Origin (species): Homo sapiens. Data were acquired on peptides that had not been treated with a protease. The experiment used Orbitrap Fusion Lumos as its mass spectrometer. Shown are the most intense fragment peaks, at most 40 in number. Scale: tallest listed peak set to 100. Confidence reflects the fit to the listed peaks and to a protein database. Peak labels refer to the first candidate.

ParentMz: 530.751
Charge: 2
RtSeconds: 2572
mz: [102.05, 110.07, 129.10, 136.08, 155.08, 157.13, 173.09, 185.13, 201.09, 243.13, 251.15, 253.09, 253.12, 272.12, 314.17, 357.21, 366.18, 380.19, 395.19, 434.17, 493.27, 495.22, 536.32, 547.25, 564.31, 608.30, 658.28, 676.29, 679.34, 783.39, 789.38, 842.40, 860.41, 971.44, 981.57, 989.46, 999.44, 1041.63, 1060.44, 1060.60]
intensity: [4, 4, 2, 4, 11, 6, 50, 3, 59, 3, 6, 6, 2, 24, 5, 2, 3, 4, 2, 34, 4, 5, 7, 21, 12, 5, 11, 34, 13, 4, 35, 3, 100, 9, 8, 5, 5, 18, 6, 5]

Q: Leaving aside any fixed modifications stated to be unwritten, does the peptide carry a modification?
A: Modifications to report: none.

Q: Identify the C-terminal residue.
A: Y, that is, tyrosine.

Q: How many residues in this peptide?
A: Peptide length = 9 residues.

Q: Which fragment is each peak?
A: 434.17 y3 +HDY; 547.25 y4 +L; 676.29 y5 +E; 789.38 y6 +L; 395.19 y6++; 860.41 y7 +A; 989.46 y8 +E; 201.09 b2 +AE; 272.12 b3 +A; 658.28 y5-H2O; 842.40 y7-H2O; 971.44 y8-H2O; 173.09 a2; 157.13 AL-CO internal; 185.13 AL internal; 243.13 LE internal; 251.15 LH internal; 253.09 HD internal; 314.17 EAL internal; 366.18 LHD internal; 380.19 ELH internal; 493.27 LELH internal; 495.22 ELHD internal; 102.05 imm E; 110.07 imm H; 136.08 imm Y

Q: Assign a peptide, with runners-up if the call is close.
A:
1. AEALELHDY, secure

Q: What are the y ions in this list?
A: y3, y4, y5, y6, y7 and y8.

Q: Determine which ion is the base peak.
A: The m/z 860.41 peak is y7, meaning the last 7 residues (ALELHDY), charge 1+.

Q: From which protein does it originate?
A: Bromodomain-containing protein 3 (BRD3, Q15059), residues 340 to 348.

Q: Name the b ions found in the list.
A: b2 and b3.